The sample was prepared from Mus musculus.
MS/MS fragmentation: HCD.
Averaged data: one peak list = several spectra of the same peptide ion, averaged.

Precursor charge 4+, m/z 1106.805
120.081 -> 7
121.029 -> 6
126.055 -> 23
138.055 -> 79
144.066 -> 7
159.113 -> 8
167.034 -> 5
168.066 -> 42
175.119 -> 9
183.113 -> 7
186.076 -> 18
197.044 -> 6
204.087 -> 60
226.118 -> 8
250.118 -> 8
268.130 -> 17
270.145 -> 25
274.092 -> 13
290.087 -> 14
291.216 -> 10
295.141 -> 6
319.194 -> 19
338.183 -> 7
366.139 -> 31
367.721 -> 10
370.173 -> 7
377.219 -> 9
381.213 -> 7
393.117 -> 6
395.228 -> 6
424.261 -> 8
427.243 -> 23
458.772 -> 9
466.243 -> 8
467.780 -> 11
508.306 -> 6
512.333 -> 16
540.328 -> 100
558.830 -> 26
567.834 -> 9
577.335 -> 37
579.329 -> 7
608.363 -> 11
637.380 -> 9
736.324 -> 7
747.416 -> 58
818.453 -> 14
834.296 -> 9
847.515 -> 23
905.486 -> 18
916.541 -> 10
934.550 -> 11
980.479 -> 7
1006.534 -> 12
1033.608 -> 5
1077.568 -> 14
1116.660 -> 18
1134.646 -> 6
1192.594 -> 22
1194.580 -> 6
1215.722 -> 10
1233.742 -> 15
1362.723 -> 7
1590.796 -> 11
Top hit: (+144.10)-GPQLPPLSVTVPSTLPQS(+79.97)PTENPGQSPMGIDATSAPALQYR
Match probability: 50%
Close rivals: (+144.10)-GPQLPPLSVTVPSTLPQSPTENPGQS(+79.97)PMGIDATSAPALQYR (prob. 20%); (+144.10)-GPQLPPLSVTVPS(+79.97)TLPQSPTENPGQSPMGIDATSAPALQYR (prob. 15%); (+144.10)-GPQLPPLSVTVPST(+79.97)LPQSPTENPGQSPMGIDATSAPALQYR (prob. 5%)
These differ only in where the modification sits.
Species: Mus musculus
Ion assignments for the leading candidate: b4 at 540.328; y6 at 747.416; b3 at 427.243; b7 at 847.515; y11 at 1192.594; b10-H2O at 1116.660; y8 at 905.486; a4 at 512.333; b11 at 1233.742; y10 at 1077.568; y7 at 818.453; y9 at 1006.534; b8 at 934.550; y15 at 1590.796; b11-H2O at 1215.722; b8-H2O at 916.541; b5 at 637.380; y1 at 175.119; y3 at 466.243; int PQ at 226.118; y19 2+ at 980.479; y4 at 579.329; int PGQS at 370.173; y2 at 338.183; int PPLS at 395.228; int PQS(+79.97) at 393.117; b9 at 1033.608